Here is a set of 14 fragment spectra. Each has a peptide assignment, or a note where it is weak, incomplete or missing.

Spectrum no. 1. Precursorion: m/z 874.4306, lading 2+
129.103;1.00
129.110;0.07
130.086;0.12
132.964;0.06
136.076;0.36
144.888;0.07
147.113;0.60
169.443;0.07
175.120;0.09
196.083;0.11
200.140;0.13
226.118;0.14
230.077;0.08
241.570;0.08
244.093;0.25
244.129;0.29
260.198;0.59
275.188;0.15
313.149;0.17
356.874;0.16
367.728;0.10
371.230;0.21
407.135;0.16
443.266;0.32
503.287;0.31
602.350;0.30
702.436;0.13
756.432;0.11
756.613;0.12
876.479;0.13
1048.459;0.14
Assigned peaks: 147.113 [y1], 260.198 [y2], 503.287 [y4], 602.350 [y5], 244.129 [b2], 129.103 [y1-H2O], 130.086 [y1-NH3], 371.230 [y3-H2O], 226.118 [b2-H2O]
Candidate: KDNISDENMVVNELK
Est. probability: 0.90

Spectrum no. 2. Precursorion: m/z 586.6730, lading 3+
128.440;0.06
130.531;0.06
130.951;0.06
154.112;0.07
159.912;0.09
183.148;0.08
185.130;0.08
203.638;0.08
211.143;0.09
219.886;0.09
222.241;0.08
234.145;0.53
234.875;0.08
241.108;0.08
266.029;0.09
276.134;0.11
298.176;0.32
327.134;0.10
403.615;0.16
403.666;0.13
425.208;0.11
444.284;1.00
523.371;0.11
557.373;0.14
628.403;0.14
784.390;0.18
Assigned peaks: 234.145 [y2], 444.284 [y4], 557.373 [y5], 628.403 [y6], 183.148 [int(LP-CO)], 185.130 [int(LA)], 211.143 [int(LP)], 276.134 [int(FQ)], 298.176 [int(PLS)]
Candidate: LEDTAFQVLLALPLSK
Est. probability: 0.90

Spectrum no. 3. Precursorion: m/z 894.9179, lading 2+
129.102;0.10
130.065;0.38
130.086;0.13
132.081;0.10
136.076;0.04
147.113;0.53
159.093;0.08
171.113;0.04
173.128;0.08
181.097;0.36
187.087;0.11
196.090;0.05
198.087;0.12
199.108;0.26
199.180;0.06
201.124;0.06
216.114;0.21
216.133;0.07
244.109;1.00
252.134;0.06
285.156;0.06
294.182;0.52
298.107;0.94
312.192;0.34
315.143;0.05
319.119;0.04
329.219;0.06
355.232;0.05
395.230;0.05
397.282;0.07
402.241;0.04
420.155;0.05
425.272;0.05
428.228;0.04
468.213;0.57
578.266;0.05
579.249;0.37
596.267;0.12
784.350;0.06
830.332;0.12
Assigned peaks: 147.113 [y1], 298.107 [y2], 468.213 [y4], 596.267 [y5], 830.332 [y7], 244.109 [b2], 315.143 [b3], 129.102 [y1-H2O], 130.086 [y1-NH3], 579.249 [y5-NH3], 216.114 [a2], 171.113 [int(IG)], 181.097 [int(PT-H2O)], 199.108 [int(PT)], 294.182 [int(PTL-H2O)], 312.192 [int(PTL)], 420.155 [int(SM[+15.9949]QG)], 136.076 [Y immonium], 159.093 [W immonium]
Candidate: GWAPTLIGYSM[+15.9949]QGLC[+47.9847]K
Est. probability: 0.40
Not ruled out: other (0.60)

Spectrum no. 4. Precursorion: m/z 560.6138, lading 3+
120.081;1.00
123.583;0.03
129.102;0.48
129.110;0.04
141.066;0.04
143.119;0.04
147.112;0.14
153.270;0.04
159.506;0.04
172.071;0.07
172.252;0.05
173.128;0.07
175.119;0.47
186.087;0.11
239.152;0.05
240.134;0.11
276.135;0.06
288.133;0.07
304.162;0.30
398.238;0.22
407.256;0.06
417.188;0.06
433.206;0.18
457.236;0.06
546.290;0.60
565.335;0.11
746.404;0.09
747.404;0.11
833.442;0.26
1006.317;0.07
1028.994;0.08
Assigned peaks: 175.119 [y1], 304.162 [y2], 433.206 [y3], 546.290 [y4], 746.404 [y6], 833.442 [y7], 239.152 [b2-H2O], 240.134 [b2-NH3], 120.081 [b2-H2O²⁺]
Candidate: QKTGTAEMSSILEER
Est. probability: 0.90

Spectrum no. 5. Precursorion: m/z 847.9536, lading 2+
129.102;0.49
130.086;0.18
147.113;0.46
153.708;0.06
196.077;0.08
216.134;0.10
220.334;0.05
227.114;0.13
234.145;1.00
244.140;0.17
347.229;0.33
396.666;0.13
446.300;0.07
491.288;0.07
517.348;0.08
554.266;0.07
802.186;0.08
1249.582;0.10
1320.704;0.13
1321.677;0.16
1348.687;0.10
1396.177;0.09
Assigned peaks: 147.113 [y1], 234.145 [y2], 347.229 [y3], 446.300 [y4], 244.140 [b2], 554.266 [b10²⁺], 1348.687 [b13], 129.102 [y1-H2O], 130.086 [y1-NH3], 216.134 [y2-H2O], 227.114 [b2-NH3]
Candidate: SRPVGHC[+57.0215]LEAAAVLSK
Est. probability: 0.90

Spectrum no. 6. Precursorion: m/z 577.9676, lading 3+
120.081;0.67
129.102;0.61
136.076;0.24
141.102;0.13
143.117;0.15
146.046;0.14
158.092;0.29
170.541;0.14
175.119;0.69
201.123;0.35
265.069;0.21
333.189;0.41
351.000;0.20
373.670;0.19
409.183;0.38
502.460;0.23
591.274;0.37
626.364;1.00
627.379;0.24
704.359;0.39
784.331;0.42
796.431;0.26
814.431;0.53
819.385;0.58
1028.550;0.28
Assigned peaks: 175.119 [y1], 333.189 [y3], 591.274 [y5], 704.359 [y6], 819.385 [y7], 626.364 [b6], 1028.550 [b10], 158.092 [y1-NH3], 796.431 [b8-H2O]
Candidate: RILGADTSVDLEETGR
Est. probability: 0.90

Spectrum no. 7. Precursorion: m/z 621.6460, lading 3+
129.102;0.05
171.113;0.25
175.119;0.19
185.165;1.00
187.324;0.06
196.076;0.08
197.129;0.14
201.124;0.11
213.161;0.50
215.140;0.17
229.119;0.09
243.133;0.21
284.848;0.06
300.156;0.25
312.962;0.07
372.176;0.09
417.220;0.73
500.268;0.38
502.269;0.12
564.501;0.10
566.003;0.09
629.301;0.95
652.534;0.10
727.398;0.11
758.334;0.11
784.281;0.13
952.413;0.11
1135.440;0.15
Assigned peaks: 175.119 [y1], 417.220 [y4], 629.301 [y6], 758.334 [y7], 952.413 [y9], 213.161 [b2], 185.165 [a2], 201.124 [int(VE-CO)], 215.140 [int(EL-CO)], 229.119 [int(VE)], 243.133 [int(EL)], 372.176 [int(ELE)]
Candidate: LVELEVLDGHEPDGGQR
Est. probability: 0.90

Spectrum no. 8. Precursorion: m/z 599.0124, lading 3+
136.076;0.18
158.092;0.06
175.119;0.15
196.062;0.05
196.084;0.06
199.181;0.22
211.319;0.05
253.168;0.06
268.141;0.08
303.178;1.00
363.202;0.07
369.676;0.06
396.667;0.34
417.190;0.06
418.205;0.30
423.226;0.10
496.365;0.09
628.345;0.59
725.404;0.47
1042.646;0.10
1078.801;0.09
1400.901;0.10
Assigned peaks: 175.119 [y1], 303.178 [y3], 418.205 [y4], 628.345 [y6], 725.404 [y7], 363.202 [y7²⁺], 496.365 [b4], 158.092 [y1-NH3], 199.181 [a2], 423.226 [int(PPLN[+0.9840])], 136.076 [Y immonium]
Candidate: ILIRPLYSNPPLN[+0.9840]GAR
Est. probability: 0.90

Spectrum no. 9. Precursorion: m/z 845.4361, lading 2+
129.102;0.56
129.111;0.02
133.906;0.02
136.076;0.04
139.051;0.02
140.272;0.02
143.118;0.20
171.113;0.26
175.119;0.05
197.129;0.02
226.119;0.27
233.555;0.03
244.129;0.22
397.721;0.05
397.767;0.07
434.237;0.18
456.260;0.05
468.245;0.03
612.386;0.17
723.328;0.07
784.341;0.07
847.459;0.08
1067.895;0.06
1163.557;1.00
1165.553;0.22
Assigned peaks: 175.119 [y1], 434.237 [y4], 723.328 [y7], 1163.557 [y11], 171.113 [b2], 143.118 [a2], 244.129 [int(DK)]
Candidate: AVLDKPETLSSDASTR
Est. probability: 0.90

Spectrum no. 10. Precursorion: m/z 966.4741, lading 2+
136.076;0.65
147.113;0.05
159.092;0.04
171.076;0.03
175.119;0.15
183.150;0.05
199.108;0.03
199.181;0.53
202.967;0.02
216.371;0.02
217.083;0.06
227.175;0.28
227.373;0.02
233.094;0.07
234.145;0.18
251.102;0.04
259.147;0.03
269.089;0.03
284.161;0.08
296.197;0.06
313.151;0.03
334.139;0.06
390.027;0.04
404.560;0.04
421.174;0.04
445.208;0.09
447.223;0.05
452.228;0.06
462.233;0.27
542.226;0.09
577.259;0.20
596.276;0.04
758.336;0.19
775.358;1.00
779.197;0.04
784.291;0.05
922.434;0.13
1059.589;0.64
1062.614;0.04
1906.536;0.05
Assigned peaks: 147.113 [y1], 234.145 [y2], 462.233 [y4], 577.259 [y5], 775.358 [y7], 922.434 [y8], 227.175 [b2], 445.208 [y4-NH3], 758.336 [y7-NH3], 199.181 [a2], 199.108 [int(PT)], 217.083 [int(TN[+0.9840])], 233.094 [int(TM)], 251.102 [int(YS)], 136.076 [Y immonium]
Candidate: LIYSTSLTMFPTN[+0.9840]NNSK
Est. probability: 0.85
Not ruled out: other (0.15)

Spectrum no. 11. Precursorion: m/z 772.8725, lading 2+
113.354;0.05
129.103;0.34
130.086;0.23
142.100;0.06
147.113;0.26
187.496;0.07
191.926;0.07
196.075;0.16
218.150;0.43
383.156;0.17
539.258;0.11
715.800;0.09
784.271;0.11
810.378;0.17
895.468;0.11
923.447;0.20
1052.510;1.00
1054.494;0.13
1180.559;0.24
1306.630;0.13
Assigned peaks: 147.113 [y1], 218.150 [y2], 383.156 [b4], 539.258 [b5], 810.378 [b8], 1052.510 [b10], 1180.559 [b11], 129.103 [y1-H2O], 130.086 [y1-NH3]
Candidate: DN[-17.0265]GIRPSSLEQM[+15.9949]AK
Est. probability: 0.70
Not ruled out: other (0.30)

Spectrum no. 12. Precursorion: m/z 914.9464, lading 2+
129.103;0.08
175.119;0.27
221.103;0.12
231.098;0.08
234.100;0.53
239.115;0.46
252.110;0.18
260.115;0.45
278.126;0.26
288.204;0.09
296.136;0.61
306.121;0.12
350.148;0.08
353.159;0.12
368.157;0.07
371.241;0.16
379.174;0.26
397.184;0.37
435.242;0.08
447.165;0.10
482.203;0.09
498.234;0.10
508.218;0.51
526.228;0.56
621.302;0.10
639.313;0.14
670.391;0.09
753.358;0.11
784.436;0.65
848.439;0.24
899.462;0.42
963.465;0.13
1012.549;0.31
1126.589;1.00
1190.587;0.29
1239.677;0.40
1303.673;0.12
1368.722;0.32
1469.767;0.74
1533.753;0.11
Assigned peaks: 175.119 [y1], 288.204 [y2], 435.242 [y3], 848.439 [y7], 963.465 [y8], 1190.587 [y10], 1303.673 [y11], 1533.753 [y13], 296.136 [b3], 397.184 [b4], 526.228 [b5], 639.313 [b6], 753.358 [b7], 371.241 [y3-CH4SO], 670.391 [y6-CH4SO], 784.436 [y7-CH4SO], 899.462 [y8-CH4SO], 1012.549 [y9-CH4SO], 1126.589 [y10-CH4SO], 1239.677 [y11-CH4SO], 1368.722 [y12-CH4SO], 1469.767 [y13-CH4SO], 278.126 [b3-H2O], 379.174 [b4-H2O], 508.218 [b5-H2O], 621.302 [b6-H2O], 498.234 [a5], 350.148 [int(HTE-H2O)], 368.157 [int(HTE)]
Candidate: GTHTEINLDNAVEM[+15.9949]IR
Est. probability: 0.99

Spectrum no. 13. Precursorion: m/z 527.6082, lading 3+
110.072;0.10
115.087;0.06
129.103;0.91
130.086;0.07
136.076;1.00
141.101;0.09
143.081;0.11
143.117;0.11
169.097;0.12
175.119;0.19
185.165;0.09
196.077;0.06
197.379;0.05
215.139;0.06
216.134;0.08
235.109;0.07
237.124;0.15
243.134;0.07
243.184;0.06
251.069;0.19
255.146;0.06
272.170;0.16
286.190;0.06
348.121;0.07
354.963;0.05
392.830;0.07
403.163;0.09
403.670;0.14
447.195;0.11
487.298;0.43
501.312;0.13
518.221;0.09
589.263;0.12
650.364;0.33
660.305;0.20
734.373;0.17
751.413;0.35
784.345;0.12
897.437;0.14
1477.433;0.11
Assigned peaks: 175.119 [y1], 272.170 [y2], 487.298 [y4], 650.364 [y5], 751.413 [y6], 169.097 [b2], 518.221 [b5], 589.263 [b6], 660.305 [b7], 255.146 [y2-NH3], 734.373 [y6-NH3], 141.101 [a2], 115.087 [int(AA-CO)], 143.081 [int(AA)], 216.134 [int(SK)], 251.069 [int(SM[+31.9898])], 348.121 [int(PSM[+31.9898])], 136.076 [Y immonium]
Candidate: APSM[+31.9898]VAAAVTYSKPR
Est. probability: 0.85
Not ruled out: other (0.15)

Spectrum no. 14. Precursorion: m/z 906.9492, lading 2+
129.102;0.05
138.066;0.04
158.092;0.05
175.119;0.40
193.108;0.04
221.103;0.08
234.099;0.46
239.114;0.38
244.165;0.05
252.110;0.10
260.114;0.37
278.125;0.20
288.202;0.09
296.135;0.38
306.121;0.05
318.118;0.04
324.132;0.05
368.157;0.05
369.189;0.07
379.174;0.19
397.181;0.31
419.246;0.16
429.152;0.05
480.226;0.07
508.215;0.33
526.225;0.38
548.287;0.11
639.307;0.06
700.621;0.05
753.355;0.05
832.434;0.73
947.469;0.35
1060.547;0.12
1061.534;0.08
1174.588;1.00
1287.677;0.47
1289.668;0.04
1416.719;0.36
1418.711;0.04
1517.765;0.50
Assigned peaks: 175.119 [y1], 288.202 [y2], 419.246 [y3], 548.287 [y4], 832.434 [y7], 947.469 [y8], 1060.547 [y9], 1174.588 [y10], 1287.677 [y11], 1416.719 [y12], 1517.765 [y13], 296.135 [b3], 397.181 [b4], 526.225 [b5], 639.307 [b6], 753.355 [b7], 158.092 [y1-NH3], 278.125 [b3-H2O], 379.174 [b4-H2O], 508.215 [b5-H2O], 369.189 [a4], 221.103 [int(TH-H2O)], 239.114 [int(TH)], 368.157 [int(HTE)]
Candidate: GTHTEINLDNAVEMIR
Est. probability: 0.99

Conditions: Source organism: Mus musculus. Enzyme used for proteolysis: trypsin. Measurements were performed with Q Exactive as the instrument. The software merged each recognised isotope cluster into one peak at charge 1.